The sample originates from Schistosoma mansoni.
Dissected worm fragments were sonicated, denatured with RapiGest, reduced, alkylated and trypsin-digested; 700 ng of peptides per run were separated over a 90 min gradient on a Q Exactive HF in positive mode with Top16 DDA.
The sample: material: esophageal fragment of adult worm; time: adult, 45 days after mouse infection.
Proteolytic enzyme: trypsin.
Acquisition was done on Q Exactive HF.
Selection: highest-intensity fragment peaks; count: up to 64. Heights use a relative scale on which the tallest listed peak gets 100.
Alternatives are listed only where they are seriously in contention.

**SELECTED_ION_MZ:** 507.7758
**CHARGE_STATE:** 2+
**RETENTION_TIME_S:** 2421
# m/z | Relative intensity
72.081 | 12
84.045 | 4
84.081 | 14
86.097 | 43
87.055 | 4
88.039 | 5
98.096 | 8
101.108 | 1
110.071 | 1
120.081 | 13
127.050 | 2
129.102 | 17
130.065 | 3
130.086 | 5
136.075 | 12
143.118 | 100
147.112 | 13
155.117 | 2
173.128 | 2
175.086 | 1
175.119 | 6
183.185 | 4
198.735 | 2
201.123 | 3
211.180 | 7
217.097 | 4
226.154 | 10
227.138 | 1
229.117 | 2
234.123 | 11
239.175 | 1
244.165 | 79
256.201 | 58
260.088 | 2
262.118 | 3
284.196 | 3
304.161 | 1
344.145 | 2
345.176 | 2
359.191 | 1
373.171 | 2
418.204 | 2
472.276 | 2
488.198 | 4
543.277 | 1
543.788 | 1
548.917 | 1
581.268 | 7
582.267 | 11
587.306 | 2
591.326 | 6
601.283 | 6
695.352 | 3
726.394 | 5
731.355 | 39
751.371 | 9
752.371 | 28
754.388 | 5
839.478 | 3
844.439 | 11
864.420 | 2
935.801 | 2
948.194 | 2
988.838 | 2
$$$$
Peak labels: y1 +K at 147.112 | y2 +P at 244.165 | y3 +D at 359.191 | y4 +I at 472.276 | y5 +D at 587.306 | y7 +GS at 731.355 | y8 +L at 844.439 | b2 +[+57.0215]-LL at 284.196 | b5 +GSD at 543.277 | y1-H2O at 129.102 | y1-NH3 at 130.086 | y2-H2O at 226.154 | y2-NH3 at 227.138 | a1 at 143.118 | a2 at 256.201 | internal-DI-CO at 201.123 | internal-DI at 229.117 | internal-GSD at 260.088 | internal-DID at 344.145 | internal-LGSD at 373.171 | immonium K-NH3 at 84.081 | immonium L/I at 86.097 | immonium D at 88.039 | immonium K at 101.108
Leading candidate: [+57.0215]-LLGSDIDPK
Probability: 0.90
Chemical formula: C44H75N11O16
Theoretical neutral mass: 1013.5393 Da
Mass error: -2.2 ppm
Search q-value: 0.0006